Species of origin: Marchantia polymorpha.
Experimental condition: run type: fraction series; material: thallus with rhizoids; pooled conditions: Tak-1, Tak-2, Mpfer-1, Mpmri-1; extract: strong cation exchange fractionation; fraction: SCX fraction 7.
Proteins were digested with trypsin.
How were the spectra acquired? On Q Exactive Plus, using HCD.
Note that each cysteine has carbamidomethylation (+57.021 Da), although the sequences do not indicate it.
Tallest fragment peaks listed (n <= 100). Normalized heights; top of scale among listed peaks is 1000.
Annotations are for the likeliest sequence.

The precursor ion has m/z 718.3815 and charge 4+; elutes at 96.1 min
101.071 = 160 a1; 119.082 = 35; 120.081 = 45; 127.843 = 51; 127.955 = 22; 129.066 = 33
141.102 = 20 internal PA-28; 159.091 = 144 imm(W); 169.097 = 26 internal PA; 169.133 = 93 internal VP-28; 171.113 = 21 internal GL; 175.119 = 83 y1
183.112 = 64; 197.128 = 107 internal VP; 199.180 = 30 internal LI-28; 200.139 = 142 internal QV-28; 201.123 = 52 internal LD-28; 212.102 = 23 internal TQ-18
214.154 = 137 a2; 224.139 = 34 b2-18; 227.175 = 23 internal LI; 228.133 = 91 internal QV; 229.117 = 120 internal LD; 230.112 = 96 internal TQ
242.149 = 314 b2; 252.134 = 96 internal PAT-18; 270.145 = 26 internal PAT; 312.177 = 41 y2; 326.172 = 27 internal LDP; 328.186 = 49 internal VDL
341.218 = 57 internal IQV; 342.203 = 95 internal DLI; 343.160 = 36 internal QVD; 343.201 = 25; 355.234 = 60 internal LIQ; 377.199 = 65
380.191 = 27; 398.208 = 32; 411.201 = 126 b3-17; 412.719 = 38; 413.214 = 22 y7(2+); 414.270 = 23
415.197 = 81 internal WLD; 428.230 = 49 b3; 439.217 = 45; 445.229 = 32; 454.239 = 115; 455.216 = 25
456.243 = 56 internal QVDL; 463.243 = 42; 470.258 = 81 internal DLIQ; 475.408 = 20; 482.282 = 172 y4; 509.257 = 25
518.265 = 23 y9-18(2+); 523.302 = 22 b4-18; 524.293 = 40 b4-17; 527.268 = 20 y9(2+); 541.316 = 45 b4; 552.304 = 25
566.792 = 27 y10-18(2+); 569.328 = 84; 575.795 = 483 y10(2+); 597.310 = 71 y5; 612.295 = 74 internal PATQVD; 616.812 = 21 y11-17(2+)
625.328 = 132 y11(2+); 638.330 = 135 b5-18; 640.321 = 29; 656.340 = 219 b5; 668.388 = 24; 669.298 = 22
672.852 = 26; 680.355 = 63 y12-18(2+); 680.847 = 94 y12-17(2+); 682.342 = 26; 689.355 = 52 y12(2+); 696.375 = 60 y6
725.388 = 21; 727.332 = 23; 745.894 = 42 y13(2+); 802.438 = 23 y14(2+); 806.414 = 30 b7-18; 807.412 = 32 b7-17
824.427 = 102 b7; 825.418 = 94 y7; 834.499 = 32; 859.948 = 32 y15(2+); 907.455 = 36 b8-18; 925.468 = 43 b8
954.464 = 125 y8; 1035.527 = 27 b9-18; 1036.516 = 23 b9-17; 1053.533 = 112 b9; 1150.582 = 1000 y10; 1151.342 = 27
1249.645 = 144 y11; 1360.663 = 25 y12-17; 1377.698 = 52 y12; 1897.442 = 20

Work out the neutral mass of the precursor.
Evaluating 4 × (m/z − 1.00728) gives 2869.497 Da.

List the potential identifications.
QIWLDPATQVDLIQVPVEEVDGLHR [very high]